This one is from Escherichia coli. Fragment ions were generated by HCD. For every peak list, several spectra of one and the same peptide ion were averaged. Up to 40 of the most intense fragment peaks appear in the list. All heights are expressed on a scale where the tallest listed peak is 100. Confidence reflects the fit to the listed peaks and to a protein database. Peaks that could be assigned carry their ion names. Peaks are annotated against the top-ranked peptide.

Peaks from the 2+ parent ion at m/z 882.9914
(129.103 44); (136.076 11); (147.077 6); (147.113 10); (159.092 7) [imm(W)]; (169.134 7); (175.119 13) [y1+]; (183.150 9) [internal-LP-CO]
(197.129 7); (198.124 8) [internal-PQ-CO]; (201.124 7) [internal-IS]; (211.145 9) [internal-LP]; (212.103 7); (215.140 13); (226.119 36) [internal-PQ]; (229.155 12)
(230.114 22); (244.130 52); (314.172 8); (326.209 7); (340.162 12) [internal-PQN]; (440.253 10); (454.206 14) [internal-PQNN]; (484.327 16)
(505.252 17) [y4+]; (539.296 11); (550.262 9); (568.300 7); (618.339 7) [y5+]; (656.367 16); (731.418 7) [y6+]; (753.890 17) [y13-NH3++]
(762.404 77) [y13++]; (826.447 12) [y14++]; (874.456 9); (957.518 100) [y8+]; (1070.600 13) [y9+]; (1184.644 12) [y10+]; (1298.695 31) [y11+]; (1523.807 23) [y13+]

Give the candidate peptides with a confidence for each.
#1 LKPQNNLPELISGWR | firm

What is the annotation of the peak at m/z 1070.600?
It is y9+ at m/z 1070.600: the last 9 residues (LPELISGWR), charge 1+.

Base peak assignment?
The peak at m/z 957.518 is the ion y8+, which here means the last 8 residues (PELISGWR), charge 1+.